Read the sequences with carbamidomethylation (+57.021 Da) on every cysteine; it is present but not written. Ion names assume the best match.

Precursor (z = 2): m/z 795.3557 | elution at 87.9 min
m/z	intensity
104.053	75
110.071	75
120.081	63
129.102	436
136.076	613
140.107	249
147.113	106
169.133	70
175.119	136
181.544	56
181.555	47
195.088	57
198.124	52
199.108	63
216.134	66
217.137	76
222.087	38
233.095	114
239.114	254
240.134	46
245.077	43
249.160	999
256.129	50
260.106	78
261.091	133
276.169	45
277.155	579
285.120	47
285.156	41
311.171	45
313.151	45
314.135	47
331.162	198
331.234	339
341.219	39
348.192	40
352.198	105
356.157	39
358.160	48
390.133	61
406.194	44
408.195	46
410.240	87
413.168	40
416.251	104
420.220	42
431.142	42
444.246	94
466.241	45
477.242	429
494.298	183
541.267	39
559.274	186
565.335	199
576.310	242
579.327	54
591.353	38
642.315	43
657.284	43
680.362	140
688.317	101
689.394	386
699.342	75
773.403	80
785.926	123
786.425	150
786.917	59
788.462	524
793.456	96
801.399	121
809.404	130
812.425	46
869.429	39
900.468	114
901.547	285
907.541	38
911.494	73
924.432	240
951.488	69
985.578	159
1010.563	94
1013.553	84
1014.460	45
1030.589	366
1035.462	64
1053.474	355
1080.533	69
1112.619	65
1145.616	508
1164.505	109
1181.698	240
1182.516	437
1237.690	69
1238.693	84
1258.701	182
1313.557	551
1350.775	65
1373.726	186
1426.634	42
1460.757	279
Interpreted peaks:
y1 +K: 147.113
y2 +K[+56.0262]: 331.234
y3 +Y: 494.298
y4 +A: 565.335
y5 +D: 680.362
y6 +E: 809.404
y7 +D: 924.432
y8 +E: 1053.474
y9 +E: 1182.516
y10 +M: 1313.557
y10²⁺: 657.284
y11 +L: 1426.634
b2 +YL: 277.155
b3 +M: 408.195
y1-H2O: 129.102
y8-H2O: 1035.462
y9-H2O: 1164.505
a2: 249.160
internal MEE: 390.133
internal DEDA: 431.142
imm. M: 104.053
imm. Y: 136.076
ID: YLMEEDEDAYK[+56.0262]K
Certainty: 90%
Mods: propionylation on K11; Matched intensity: 40%; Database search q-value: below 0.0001; Protein match: Large ribosomal subunit protein uL18 (RPL5, P46777); Protein positions: 210-221; Observed mass: 1588.697 Da

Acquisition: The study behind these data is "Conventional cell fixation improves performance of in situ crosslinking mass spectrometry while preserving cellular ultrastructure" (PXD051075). The study covers Escherichia coli and Homo sapiens. The sample: strain: A549; material: cells; treatment: no fixation; dose: 1 mM labeling reagent; time: 30 min labeling; medium: Ham's F-12K with 10% FBS. The digest was prepared with trypsin. Acquired on Orbitrap Eclipse with HCD.